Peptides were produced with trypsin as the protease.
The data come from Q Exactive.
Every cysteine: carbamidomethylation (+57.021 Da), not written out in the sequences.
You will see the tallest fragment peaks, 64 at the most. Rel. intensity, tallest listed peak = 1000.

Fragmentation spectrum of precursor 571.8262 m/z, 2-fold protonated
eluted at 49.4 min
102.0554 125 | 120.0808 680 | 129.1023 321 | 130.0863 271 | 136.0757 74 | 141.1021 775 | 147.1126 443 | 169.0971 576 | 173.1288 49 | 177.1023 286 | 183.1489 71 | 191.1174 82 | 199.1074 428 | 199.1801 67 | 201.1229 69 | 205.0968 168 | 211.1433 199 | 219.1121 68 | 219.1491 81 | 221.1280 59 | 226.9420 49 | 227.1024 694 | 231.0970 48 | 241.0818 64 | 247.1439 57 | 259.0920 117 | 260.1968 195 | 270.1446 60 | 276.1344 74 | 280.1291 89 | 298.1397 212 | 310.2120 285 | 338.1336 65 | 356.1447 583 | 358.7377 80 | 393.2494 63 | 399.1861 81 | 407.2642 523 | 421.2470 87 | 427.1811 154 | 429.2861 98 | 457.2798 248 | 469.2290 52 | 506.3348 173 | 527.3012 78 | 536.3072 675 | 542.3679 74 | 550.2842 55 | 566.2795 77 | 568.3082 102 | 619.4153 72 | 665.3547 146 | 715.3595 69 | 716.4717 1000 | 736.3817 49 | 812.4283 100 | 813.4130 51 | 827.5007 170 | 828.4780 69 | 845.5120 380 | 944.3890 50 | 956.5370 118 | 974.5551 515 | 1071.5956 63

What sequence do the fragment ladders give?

The neutral mass calculated from the precursor m/z 571.8262 and charge 2+ is 1141.638 Da.

y series (read from the C-terminus; start 19.018, water plus a proton):
y1 147.1126: +128.0948 = K
y2 260.1968: +113.0842 = L/I
y3 407.2642: +147.0674 = F
y4 506.3348: +99.0706 = V
y5 619.4153: +113.0805 = L/I
y6 716.4717: +97.0564 = P
y7 845.5120: +129.0403 = E
y8 974.5551: +129.0431 = E
What is left from the last y ion to MH+: 168.09 = possibly A + P (order not shown)

b series | from N-terminus | start H+ (1.007):
b2 169.0971: +168.0898 = possibly A + P (order not shown)
b3 298.1397: +129.0426 = E
b4 427.1811: +129.0414 = E
b? 736.3817: +309.2006 = unidentified residues
Difference between MH+ less water and the last b ion: 388.25 = unidentified residues

Reading, N- to C-terminus: {168.0898}EEPLVFLK (unresolved stretches are given as masses). Read L as L or I.

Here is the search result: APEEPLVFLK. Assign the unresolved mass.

- AP: calculated 168.090, observed 168.0898
Calculated mass 1141.638 Da; observed 1141.638 Da.

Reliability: 0.99
Annotated peaks: [(102.0554, "E immonium"), (120.0808, "F immonium"), (129.1023, "y1-H2O"), (130.0863, "y1-NH3"), (141.1021, "a2"), (147.1126, "y1"), (169.0971, "b2"), (183.1489, "int(PL-CO)"), (199.1074, "int(PE-CO)"), (211.1433, "int(PL)"), (219.1491, "int(VF-CO)"), (227.1024, "int(PE)"), (231.0970, "int(EE-CO)"), (241.0818, "int(EE-H2O)"), (247.1439, "int(VF)"), (259.0920, "int(EE)"), (260.1968, "y2"), (270.1446, "a3"), (280.1291, "b3-H2O"), (298.1397, "b3"), (310.2120, "y5^2+"), (338.1336, "int(PEE-H2O)"), (356.1447, "int(PEE)"), (358.7377, "y6^2+"), (399.1861, "a4"), (407.2642, "y3"), (427.1811, "b4"), (457.2798, "int(PLVF)"), (469.2290, "int(EEPL)"), (506.3348, "y4"), (527.3012, "y9-H2O^2+"), (536.3072, "y9^2+"), (566.2795, "int(PEEPL)"), (619.4153, "y5"), (716.4717, "y6"), (736.3817, "b7"), (827.5007, "y7-H2O"), (828.4780, "y7-NH3"), (845.5120, "y7"), (956.5370, "y8-H2O"), (974.5551, "y8")]